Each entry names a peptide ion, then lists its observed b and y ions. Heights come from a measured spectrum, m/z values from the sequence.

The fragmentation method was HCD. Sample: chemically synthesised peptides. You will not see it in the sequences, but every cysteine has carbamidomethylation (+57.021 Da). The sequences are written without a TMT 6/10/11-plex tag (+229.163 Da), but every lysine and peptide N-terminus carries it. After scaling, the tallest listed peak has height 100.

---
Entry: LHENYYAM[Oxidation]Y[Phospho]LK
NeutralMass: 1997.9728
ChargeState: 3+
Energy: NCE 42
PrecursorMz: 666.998
mass: [240.6602, 305.1815, 343.2543, 362.2030, 376.2757, 440.2161, 443.7346, 475.7346, 480.3132, 489.3598, 525.2663, 560.7849, 609.3558, 723.3987, 732.3895, 886.4620, 950.4620, 1049.5254]
RelativeIntensity: [17.0, 26.0, 26.0, 100.0, 69.0, 2.0, 43.0, 2.0, 38.0, 40.0, 4.0, 4.0, 20.0, 32.0, 23.0, 31.0, 3.0, 7.0]
label: ["b2^2", "b3^2", "b1", "b4^2", "y1", "y4^2", "b5^2", "y5^2", "b2", "y2", "b6^2", "b7^2", "b3", "b4", "y3", "b5", "y5", "b6"]

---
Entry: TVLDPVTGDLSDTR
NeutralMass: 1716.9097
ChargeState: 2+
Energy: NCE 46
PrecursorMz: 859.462
mass: [175.1190, 276.1666, 331.2179, 391.1936, 430.2863, 478.2256, 543.3704, 591.3097, 658.3973, 755.4501, 763.3581, 854.5185, 864.4058, 1060.5270]
RelativeIntensity: [26.0, 100.0, 50.0, 2.0, 27.0, 2.0, 10.0, 15.0, 35.0, 2.0, 1.0, 1.0, 1.0, 10.0]
label: ["y1", "y2", "b1", "y3", "b2", "y4", "b3", "y5", "b4", "b5", "y7", "b6", "y8", "y10"]

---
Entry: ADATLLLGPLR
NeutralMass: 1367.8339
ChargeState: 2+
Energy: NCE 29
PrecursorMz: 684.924
mass: [175.1190, 301.2073, 385.2558, 416.2343, 442.2773, 487.2714, 555.3613, 588.3190, 668.4454, 701.4031, 781.5294, 814.4872, 882.5771, 927.5712, 953.6143, 984.5927, 1068.6411, 1194.7295]
RelativeIntensity: [43.0, 29.0, 6.0, 100.0, 20.0, 14.0, 10.0, 21.0, 15.0, 44.0, 9.0, 67.0, 17.0, 64.0, 97.0, 52.0, 46.0, 19.0]
label: ["y1", "b1", "y3", "b2", "y4", "b3", "y5", "b4", "y6", "b5", "y7", "b6", "y8", "b7", "y9", "b8", "y10", "b10"]